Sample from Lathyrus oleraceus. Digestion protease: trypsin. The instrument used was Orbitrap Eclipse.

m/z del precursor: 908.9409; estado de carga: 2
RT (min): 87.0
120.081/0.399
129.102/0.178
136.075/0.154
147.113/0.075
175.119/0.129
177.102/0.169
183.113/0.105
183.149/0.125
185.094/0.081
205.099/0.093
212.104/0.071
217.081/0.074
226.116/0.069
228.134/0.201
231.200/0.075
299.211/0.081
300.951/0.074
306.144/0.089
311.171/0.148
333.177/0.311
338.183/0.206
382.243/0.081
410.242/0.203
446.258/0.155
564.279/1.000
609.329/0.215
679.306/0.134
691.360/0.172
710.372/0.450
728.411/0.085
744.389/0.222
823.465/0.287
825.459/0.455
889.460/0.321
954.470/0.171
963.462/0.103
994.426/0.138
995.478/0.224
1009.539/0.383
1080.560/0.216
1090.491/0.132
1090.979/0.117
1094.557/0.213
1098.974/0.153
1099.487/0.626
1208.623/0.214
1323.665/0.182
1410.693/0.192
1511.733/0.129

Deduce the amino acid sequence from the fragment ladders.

The precursor ion at m/z 908.9409 carries charge 2+, so its neutral mass is 1815.867 Da.

Here is the y series, read from the C-terminus and starting from water plus a proton (19.018):
y1 147.113: +128.095 = K
y ion 333.177: +186.064 = a gap that may be W, or A + D, or E + G (this step gives no order)
y ion 446.258: +113.081 = L/I
y ion 609.329: +163.071 = Y
y ion 710.372: +101.043 = T
y ion 823.465: +113.093 = L/I
y ion 1009.539: +186.074 = W
y ion 1080.560: +71.021 = A
y ion 1208.623: +128.063 = Q
y ion 1323.665: +115.042 = D
y ion 1410.693: +87.028 = S
y ion 1511.733: +101.040 = T
Interval from the last y ion to the full peptide (MH+): 305.14 = an unresolved gap

From a start of one proton (1.007), the b ions read from the N-terminal end:
b2 205.099: +204.092 = a gap that may be F + G (this step gives no order)
b3 306.144: +101.045 = T
b ion 994.426: +688.282 = an unresolved gap

Together the steps give [gap 204.092]TTSDQAWLTYL[gap 186.064]K, with each open stretch written as its mass. L stands for leucine or isoleucine, which have the same mass.

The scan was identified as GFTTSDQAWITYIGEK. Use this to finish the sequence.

GF accounts for the 204.092 gap (calc. 204.090).
GE accounts for the 186.064 gap (calc. 186.064).
Whole peptide: calculated 1815.868 Da, measured 1815.867.

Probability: 99%
Annotated peaks: y1 = 147.11, y3 = 333.18, y4 = 446.26, y5 = 609.33, y6 = 710.37, y7 = 823.47, y8 = 1009.54, y9 = 1080.56, y10 = 1208.62, y11 = 1323.67, y12 = 1410.69, y13 = 1511.73, b2 = 205.10, b3 = 306.14, b9 = 994.43, y1-H2O = 129.10, b10-NH3 = 1090.49, a2 = 177.10, immonium F = 120.08, immonium Y = 136.08
Likely co-fragmented peptide: AGVVSLPLSENDDDDEIKFDPEYR (3+, m/z 908.43): y1 = 175.12, b3 = 228.13, y2 = 338.18, y4 = 564.28, y5 = 679.31, y7 = 954.47